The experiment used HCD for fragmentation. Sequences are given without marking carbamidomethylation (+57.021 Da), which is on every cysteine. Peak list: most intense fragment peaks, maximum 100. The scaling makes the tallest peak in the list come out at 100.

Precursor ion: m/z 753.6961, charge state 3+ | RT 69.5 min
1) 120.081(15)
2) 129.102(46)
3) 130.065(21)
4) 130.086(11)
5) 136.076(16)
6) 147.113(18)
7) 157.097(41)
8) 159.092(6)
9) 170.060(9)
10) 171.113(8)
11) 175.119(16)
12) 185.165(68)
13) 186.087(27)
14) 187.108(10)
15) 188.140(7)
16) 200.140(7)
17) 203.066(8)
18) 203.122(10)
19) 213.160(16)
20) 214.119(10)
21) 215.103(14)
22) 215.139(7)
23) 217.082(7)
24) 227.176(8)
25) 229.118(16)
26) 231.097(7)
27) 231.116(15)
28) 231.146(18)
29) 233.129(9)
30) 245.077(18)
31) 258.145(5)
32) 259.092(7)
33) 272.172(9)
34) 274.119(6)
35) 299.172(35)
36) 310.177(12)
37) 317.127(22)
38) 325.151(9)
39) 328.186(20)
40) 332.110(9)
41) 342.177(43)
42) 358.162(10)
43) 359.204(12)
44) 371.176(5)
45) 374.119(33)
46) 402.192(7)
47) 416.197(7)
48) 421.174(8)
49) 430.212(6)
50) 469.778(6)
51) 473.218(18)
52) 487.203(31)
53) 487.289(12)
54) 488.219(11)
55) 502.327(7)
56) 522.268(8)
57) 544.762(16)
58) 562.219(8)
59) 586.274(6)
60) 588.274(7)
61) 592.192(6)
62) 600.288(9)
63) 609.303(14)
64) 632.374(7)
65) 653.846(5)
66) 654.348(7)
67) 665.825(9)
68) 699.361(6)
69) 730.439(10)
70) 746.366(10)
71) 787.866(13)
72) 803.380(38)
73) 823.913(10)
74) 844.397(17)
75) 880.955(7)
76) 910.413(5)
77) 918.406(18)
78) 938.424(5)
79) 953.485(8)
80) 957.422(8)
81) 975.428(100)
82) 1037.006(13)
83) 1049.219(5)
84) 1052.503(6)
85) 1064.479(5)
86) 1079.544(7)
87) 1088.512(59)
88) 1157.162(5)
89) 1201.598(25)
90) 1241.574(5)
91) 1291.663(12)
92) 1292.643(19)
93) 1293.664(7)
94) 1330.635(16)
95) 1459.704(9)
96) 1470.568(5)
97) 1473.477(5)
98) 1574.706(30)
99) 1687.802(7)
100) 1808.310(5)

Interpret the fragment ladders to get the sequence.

A neutral mass of 2258.066 Da follows from the precursor at m/z 753.6961 with charge 3+.

The y series goes from the C-terminus, and its starting value is water plus a proton (19.018):
y1 175.119: +156.101 = R
y2 272.172: +97.053 = P
y3 359.204: +87.032 = S
y4 522.268: +163.064 = Y
y5 609.303: +87.035 = S
y6 746.366: +137.063 = H
y7 803.380: +57.014 = G
y8 918.406: +115.026 = D
y9 975.428: +57.022 = G
y10 1088.512: +113.084 = L/I
y11 1201.598: +113.086 = L/I
y12 1330.635: +129.037 = E
y14 1574.706: +244.071 = perhaps D + E, or M(+15.99) + P (order unknown)
y15 1687.802: +113.096 = L/I
Last y ion to MH+: 571.27 = a gap that this step does not resolve

From a start of one proton (1.007), the b ions read from the N-terminal end:
b(n) 157.097: +156.090 = perhaps R, or G + V (order unknown)
b(n) 214.119: +57.022 = G
b(n) 342.177: +128.058 = Q
b(n) 473.218: +131.041 = M

Joining the ladders at b 473.218 and y 1687.802: 99.06 = V

Combined: [gap 156.090]GQMVL[gap 244.071]ELLGDGHSYSPR. These steps give only the mass of each gap. L is written for L/I.

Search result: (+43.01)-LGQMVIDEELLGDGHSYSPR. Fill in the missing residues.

(+43.01)-L accounts for the 156.090 gap (calc. 156.090).
DE accounts for the 244.071 gap (calc. 244.070).
Whole peptide: calculated 2258.064 Da, measured 2258.066.

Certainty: near certain, 99%
Assigned peaks: 129.10 = a1 | 136.08 = Y immonium | 157.10 = b1 | 171.11 = internal LG | 175.12 = y1 | 185.17 = internal VI-28 | 186.09 = internal GQ | 203.12 = internal MV-28 | 213.16 = internal VI | 214.12 = b2 | 217.08 = internal DE-28 | 227.18 = internal LL | 229.12 = internal ID | 231.10 = internal EE-28 | 231.12 = internal MV | 245.08 = internal DE | 259.09 = internal EE | 272.17 = y2 | 317.13 = internal GQM | 325.15 = b3-17 | 328.19 = internal VID | 342.18 = b3 | 358.16 = internal IDE | 359.20 = y3 | 374.12 = internal DEE | 402.19 = y7^2 | 416.20 = internal GQMV | 473.22 = b4 | 487.20 = internal IDEE | 488.22 = y9^2 | 522.27 = y4 | 544.76 = y10^2 | 609.30 = y5 | 665.83 = y12^2 | 746.37 = y6 | 787.87 = y14^2 | 803.38 = y7 | 844.40 = y15^2 | 918.41 = y8 | 957.42 = y9-18 | 975.43 = y9 | 1088.51 = y10 | 1201.60 = y11 | 1330.64 = y12 | 1574.71 = y14 | 1687.80 = y15